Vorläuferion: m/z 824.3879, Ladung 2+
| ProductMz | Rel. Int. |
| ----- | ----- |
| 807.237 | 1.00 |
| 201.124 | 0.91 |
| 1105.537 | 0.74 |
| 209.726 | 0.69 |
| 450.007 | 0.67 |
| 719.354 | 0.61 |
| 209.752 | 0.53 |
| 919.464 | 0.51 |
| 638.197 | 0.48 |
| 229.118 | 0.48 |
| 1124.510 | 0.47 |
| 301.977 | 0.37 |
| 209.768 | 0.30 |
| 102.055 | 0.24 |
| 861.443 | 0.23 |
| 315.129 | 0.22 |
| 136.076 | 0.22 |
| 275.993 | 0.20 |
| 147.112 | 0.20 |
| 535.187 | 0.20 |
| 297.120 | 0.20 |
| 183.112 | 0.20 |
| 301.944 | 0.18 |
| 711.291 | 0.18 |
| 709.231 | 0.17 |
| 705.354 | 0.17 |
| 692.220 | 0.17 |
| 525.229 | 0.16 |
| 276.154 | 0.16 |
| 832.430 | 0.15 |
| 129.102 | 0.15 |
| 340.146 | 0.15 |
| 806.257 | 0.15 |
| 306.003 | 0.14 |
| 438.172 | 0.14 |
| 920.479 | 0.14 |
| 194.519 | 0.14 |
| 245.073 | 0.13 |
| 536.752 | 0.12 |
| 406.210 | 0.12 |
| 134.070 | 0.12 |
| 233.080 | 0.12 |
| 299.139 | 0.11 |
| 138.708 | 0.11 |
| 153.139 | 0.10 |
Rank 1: EVEGQGESIGDSAIEK
Assignment confidence: probable
PTMs: none
Elemental formula: C67H110N18O30
Error: -1.4 ppm
Bond coverage: 7 of 15
Precursor neutral mass: 1646.761 Da
Order taken from the database: E1-V2, E3-Q5, G6-E7, G10-I14
Fragment matches:
102.055  a1
129.102  y1-H2O
147.112  y1
201.124  a2
229.118  b2
276.154  y2
297.120  internal-EGQ-H2O
315.129  internal-EGQ
340.146  b3-H2O
525.229  b5-H2O
711.291  b7-H2O
719.354  y7
832.430  y8
919.464  y9
1105.537  y11

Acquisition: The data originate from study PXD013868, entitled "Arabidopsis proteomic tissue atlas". The sample is from Arabidopsis thaliana. Conditions of this sample: strain: Columbia-0; genotype: wild type. Digest: trypsin. MS/MS on Q Exactive HF, fragmentation by HCD.